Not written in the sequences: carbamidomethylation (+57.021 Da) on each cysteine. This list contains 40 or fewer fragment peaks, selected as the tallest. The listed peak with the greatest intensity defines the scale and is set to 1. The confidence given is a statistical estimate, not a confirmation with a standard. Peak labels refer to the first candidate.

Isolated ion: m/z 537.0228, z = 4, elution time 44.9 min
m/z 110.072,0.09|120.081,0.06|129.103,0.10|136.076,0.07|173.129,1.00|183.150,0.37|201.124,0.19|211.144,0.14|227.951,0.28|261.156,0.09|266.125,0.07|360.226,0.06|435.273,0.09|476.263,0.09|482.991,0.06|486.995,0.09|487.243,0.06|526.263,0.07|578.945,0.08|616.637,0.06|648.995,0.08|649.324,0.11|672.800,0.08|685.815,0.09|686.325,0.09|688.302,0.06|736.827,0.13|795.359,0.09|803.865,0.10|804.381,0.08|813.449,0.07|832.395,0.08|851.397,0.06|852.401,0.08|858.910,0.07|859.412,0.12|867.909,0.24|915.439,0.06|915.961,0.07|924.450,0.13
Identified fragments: 261.156 [y2], 360.226 [y3], 851.397 [y7], 526.263 [y9(2+)], 685.815 [y12(2+)], 803.865 [y14(2+)], 832.395 [y15(2+)], 867.909 [y16(2+)], 578.945 [y16(3+)], 924.450 [y17(2+)], 616.637 [y17(3+)], 648.995 [y18(3+)], 486.995 [y18(4+)], 201.124 [b2], 129.103 [y1-H2O], 795.359 [y14-NH3(2+)], 858.910 [y16-H2O(2+)], 859.412 [y16-NH3(2+)], 915.439 [y17-H2O(2+)], 173.129 [a2], 183.150 [internal-PL-CO], 211.144 [internal-PL], 266.125 [internal-AGH], 476.263 [internal-PLAGH], 110.072 [immonium H], 120.081 [immonium F], 487.243 [y18(4+) iso1], 649.324 [y18(3+) iso1]
Top hit: TVPLAGHVGFDSLPDQLVNK and a calcium ion in place of two protons (+37.947 Da), position not fixed by the fragments
ID confidence: 90%
Neutral mass: 2144.062 Da

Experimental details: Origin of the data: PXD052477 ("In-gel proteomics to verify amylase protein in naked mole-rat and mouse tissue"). Organisms in this study: Mus musculus and Heterocephalus glaber. Conditions of this sample: extract: in-gel tryptic digest. Digested with trypsin. Acquisition: HCD on Orbitrap Exploris 480.